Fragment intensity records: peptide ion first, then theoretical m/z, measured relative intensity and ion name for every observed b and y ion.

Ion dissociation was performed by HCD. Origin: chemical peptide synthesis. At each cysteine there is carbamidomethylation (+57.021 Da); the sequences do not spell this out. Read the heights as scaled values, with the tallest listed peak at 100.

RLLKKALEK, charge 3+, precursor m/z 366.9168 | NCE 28
147.1128 53 "y1+"
270.1924 28 "b2+"
276.1554 27 "y2+"
294.6894 28 "y5++"
320.2368 44 "b5++"
355.7554 23 "b6++"
383.2765 65 "b3+"
389.2395 24 "y3+"
412.2975 27 "b7++"
460.2766 87 "y4+"
476.8188 40 "b8++"
511.3715 100 "b4+"
588.3715 48 "y5+"

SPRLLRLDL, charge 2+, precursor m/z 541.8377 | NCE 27
132.1019 5 "y1+"
247.1288 5 "y2+"
341.1932 3 "b3+"
362.2348 9 "b6++"
418.7769 2 "b7++"
449.7953 5 "y7++"
476.2903 100 "b8++"
498.3217 4 "y8++"
567.3613 3 "b5+"
629.3981 3 "y5+"
742.4822 8 "y6+"

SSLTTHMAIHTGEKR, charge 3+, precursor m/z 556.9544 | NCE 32
175.0713 17 "b2+"
175.1190 29 "y1+"
288.1554 3 "b3+"
295.6665 3 "y5++"
303.2139 29 "y2+"
364.1959 17 "y6++"
389.2031 5 "b4+"
456.2565 4 "y8++"
489.2780 18 "y4+"
521.7767 21 "y9++"
540.2687 5 "b10++"
590.3256 100 "y5+"
590.7926 27 "b11++"
640.8300 39 "y11++"
683.8246 4 "b13++"
691.3539 73 "y12++"
727.3846 29 "y6+"
747.8959 40 "y13++"
758.3502 3 "b7+"
829.3873 13 "b8+"
840.4686 14 "y7+"
911.5057 29 "y8+"
942.4713 18 "b9+"
1042.5463 22 "y9+"

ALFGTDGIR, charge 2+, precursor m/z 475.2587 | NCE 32
175.1190 12 "y1+"
185.1284 45 "b2+"
281.1532 1 "y5++"
288.2030 1 "y2+"
332.1969 1 "b3+"
345.2245 60 "y3+"
383.1981 6 "y7++"
460.2514 11 "y4+"
561.2991 19 "y5+"
618.3206 84 "y6+"
765.3890 100 "y7+"
878.4730 1 "y8+"

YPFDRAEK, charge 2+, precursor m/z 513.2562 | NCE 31
147.1128 6 "y1+"
261.1234 5 "b2+"
383.1981 4 "y6++"
431.7245 100 "y7++"
440.2034 1 "b7++"
503.2936 5 "y4+"
523.2188 1 "b4+"
618.3206 9 "y5+"
765.3890 36 "y6+"
862.4418 23 "y7+"
879.3995 5 "b7+"

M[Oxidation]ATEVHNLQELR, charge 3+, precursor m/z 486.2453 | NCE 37
175.1190 44 "y1+"
219.0798 16 "b2+"
288.2030 72 "y2+"
320.1275 2 "b3+"
417.2456 33 "y3+"
455.2487 48 "y7++"
504.7829 9 "y8++"
545.3042 56 "y4+"
548.2385 6 "b5+"
569.3042 3 "y9++"
619.8280 4 "y10++"
655.3466 2 "y11++"
658.3882 57 "y5+"
772.4312 100 "y6+"
909.4901 38 "y7+"
1008.5585 8 "y8+"
1137.6011 2 "y9+"

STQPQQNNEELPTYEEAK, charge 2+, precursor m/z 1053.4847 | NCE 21
147.1128 1 "y1+"
218.1499 3 "y2+"
317.1456 2 "b3+"
347.1925 4 "y3+"
476.2351 7 "y4+"
542.2569 2 "b5+"
639.2985 2 "y5+"
670.3155 4 "b6+"
740.3461 1 "y6+"
784.3584 2 "b7+"
837.3989 40 "y7+"
895.4156 100 "y15++"
898.4013 2 "b8+"
950.4829 10 "y8+"
959.4449 12 "y16++"
1027.4440 3 "b9+"
1079.5255 4 "y9+"
1156.4866 4 "b10+"
1208.5681 3 "y10+"
1269.5706 15 "b11+"
1322.6111 4 "y11+"
1436.6539 5 "y12+"
1564.7125 4 "y13+"
1630.7344 1 "b14+"
1789.8239 5 "y15+"

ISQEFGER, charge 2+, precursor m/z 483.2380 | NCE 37
175.1190 33 "y1+"
201.1234 10 "b2+"
254.6293 3 "y4++"
304.1616 4 "y2+"
361.1830 30 "y3+"
508.2514 64 "y4+"
637.2940 49 "y5+"
765.3526 35 "y6+"
852.3846 100 "y7+"

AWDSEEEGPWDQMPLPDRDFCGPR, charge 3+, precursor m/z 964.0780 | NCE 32
175.1190 5 "y1+"
258.1237 43 "b2+"
272.1717 3 "y2+"
329.1932 4 "y3+"
373.1506 16 "b3+"
460.1827 5 "b4+"
560.2537 9 "y9++"
589.2253 5 "b5+"
636.2922 28 "y5+"
665.3221 30 "y11++"
718.2679 4 "b6+"
730.8423 13 "y12++"
751.3192 3 "y6+"
794.8716 68 "y13++"
852.3851 14 "y14++"
904.3319 3 "b8+"
907.4203 12 "y7+"
945.4247 5 "y15++"
993.9511 43 "y16++"
1022.4473 100 "y8+"
1086.9832 36 "y18++"
1151.5044 40 "y19++"
1216.0258 14 "y20++"
1232.5841 3 "y10+"
1259.5417 31 "y21++"
1317.0552 42 "y22++"

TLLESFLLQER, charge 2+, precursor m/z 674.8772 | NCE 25
175.1190 6 "y1+"
215.1390 100 "b2+"
304.1616 13 "y2+"
328.2231 31 "b3+"
432.2201 32 "y3+"
446.7480 2 "y7++"
457.2657 19 "b4+"
511.2693 2 "y8++"
544.2977 10 "b5+"
545.3042 43 "y4+"
567.8113 35 "y9++"
624.3533 4 "y10++"
658.3882 42 "y5+"
691.3661 7 "b6+"
804.4502 9 "b7+"
805.4567 39 "y6+"
892.4887 98 "y7+"
917.5342 3 "b8+"
1021.5313 94 "y8+"
1134.6154 94 "y9+"